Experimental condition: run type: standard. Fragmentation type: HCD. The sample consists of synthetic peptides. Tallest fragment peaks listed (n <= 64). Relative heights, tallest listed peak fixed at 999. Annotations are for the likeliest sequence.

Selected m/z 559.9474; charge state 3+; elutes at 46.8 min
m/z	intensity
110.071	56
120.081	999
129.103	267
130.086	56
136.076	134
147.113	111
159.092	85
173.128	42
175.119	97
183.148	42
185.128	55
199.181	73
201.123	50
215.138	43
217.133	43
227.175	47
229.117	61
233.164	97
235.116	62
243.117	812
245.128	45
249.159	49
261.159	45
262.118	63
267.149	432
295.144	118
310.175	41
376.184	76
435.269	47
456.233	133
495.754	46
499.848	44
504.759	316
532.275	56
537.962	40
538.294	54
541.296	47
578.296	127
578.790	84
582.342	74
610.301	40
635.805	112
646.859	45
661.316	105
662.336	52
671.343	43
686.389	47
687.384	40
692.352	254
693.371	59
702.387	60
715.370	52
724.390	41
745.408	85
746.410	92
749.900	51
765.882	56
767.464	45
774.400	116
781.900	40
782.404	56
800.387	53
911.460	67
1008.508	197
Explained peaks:
- 110.071: immonium H
- 120.081: immonium F
- 129.103: y1-H2O
- 130.086: y1-NH3
- 147.113: y1
- 201.123: int(ID-CO)
- 217.133: int(FP-CO)
- 229.117: int(ID)
- 233.164: int(FI-CO)
- 245.128: int(FP)
- 261.159: int(FI)
- 267.149: a2
- 295.144: b2
- 456.233: y7²⁺
- 495.754: y8-H2O²⁺
- 504.759: y8²⁺
- 532.275: y4
- 578.296: y9²⁺
- 635.805: y10²⁺
- 661.316: y5
- 692.352: y11²⁺
- 765.882: y12²⁺
- 774.400: y6
- 911.460: y7
- 1008.508: y8
Likeliest peptide: FFIDFPHIEEQQK
Confidence in the match: 0.99
Modifications: none | Chemical formula: C80H112N18O22 | Calculated mass: 1676.8199 Da | Bonds covered: 10 of 12 | Order not fixed by the main ion series: E10-Q12